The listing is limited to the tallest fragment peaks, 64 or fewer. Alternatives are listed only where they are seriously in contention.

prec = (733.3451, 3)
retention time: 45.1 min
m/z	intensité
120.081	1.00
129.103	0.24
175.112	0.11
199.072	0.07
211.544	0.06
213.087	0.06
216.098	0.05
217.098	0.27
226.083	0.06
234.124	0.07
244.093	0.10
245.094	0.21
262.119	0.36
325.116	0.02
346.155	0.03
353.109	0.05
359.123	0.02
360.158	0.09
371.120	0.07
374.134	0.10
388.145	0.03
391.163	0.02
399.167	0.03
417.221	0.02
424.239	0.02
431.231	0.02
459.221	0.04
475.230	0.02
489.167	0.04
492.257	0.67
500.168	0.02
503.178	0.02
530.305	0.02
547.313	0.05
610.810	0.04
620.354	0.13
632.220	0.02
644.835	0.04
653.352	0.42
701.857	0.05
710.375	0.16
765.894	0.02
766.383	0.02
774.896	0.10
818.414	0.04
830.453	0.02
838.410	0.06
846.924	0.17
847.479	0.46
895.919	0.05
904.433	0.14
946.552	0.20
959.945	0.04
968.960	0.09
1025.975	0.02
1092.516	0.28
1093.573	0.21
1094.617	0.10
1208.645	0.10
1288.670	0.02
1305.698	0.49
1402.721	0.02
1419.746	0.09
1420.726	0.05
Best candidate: FNEDGSENPDFVLNKPGYR (high, 99%)
Modified residues: none | Calculated mass: 2197.0076 Da | Precursor mass error: +2.7 ppm | Explained intensity: 77% | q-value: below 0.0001 | Protein match: 3-isopropylmalate dehydratase small subunit (leuD, Q579A4) | Location: 48-66 | Neutral mass: 2197.013 Da
Peak annotations:
- y4, 492.257
- y5, 620.354
- y7, 847.479
- y7++, 424.239
- y8, 946.552
- y9++, 547.313
- y10, 1208.645
- y11, 1305.698
- y11++, 653.352
- y12, 1419.746
- y12++, 710.375
- y13++, 774.896
- y14++, 818.414
- y15++, 846.924
- y16++, 904.433
- y17++, 968.960
- y18++, 1025.975
- b2, 262.119
- b3, 391.163
- y4-NH3, 475.230
- y7-NH3, 830.453
- y11-NH3, 1288.670
- y11-NH3++, 644.835
- y12-NH3, 1402.721
- y12-NH3++, 701.857
- y13-H2O++, 765.894
- y13-NH3++, 766.383
- y15-NH3++, 838.410
- y16-NH3++, 895.919
- y17-H2O++, 959.945
- b2-NH3, 245.094
- b3-NH3, 374.134
- b4-NH3, 489.167
- a2, 234.124
- internal PD, 213.087
- internal NE-CO, 216.098
- internal NE-H2O, 226.083
- internal NE, 244.093
- internal NED, 359.123
- internal PDF, 360.158
- internal GSEN, 388.145
- internal PDFV, 459.221
- immonium F, 120.081

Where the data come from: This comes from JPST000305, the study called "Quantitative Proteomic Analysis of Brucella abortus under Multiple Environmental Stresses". The sample analysed here came from Brucella abortus. The sample: strain: 104-M; material: cells. Protease: trypsin. Which instrument? Q Exactive.